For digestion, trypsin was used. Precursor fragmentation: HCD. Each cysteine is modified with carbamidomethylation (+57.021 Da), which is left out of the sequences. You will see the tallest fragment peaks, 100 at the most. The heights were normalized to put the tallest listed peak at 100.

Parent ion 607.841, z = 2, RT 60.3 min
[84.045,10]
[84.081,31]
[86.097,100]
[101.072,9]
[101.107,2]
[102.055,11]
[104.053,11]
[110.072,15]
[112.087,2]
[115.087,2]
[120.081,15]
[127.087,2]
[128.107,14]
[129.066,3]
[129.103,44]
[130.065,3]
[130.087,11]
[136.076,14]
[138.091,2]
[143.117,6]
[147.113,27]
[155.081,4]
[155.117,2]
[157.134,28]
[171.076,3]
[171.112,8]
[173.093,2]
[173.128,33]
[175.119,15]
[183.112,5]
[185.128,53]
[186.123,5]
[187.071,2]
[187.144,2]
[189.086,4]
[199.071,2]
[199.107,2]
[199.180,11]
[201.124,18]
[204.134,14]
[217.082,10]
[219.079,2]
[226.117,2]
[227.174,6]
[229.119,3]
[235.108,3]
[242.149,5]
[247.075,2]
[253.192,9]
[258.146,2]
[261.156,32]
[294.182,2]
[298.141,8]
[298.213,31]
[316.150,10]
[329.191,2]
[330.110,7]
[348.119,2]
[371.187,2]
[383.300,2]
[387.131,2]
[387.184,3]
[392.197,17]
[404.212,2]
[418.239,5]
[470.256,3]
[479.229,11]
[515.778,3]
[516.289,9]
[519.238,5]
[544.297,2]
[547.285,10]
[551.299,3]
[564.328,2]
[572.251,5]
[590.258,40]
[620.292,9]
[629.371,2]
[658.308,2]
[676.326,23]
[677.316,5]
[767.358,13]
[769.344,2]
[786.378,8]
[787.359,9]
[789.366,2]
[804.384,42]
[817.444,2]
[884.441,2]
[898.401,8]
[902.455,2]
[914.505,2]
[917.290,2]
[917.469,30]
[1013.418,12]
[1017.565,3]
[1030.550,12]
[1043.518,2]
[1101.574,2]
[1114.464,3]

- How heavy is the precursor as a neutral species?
  Using (m/z − 1.00728) × 2, the mass is 1213.667 Da.

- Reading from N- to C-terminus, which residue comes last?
  Residue: lysine (K).

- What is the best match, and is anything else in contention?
  LALLQEERDK
Estimated confidence: high

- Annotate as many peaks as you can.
  86.10 [L/I immonium], 185.13 [b(2)], 129.10 [y(1)-H2O], 804.38 [y(6)], 84.08 [K-NH3 immonium], 298.21 [b(3)], 917.47 [y(7)], 157.13 [a(2)], 147.11 [y(1)], 676.33 [y(5)], 1030.55 [y(8)], 130.09 [y(1)-NH3], 102.06 [E immonium], 84.05 [E-H2O immonium], 547.29 [y(4)], 787.36 [y(6)-NH3], 101.07 [Q immonium], 786.38 [y(6)-H2O], 418.24 [y(3)], 551.30 [y(9)++], 515.78 [y(8)++], 101.11 [K immonium], 112.09 [R-NH3 immonium]
Further peaks fit a co-eluting peptide: VTDMFTDQEK, charge 2, m/z 607.28; its peaks: 201.12 [b(2)], 316.15 [b(3)], 404.21 [y(3)], 519.24 [y(4)], 620.29 [y(5)], 767.36 [y(6)], 898.40 [y(7)], 1013.42 [y(8)]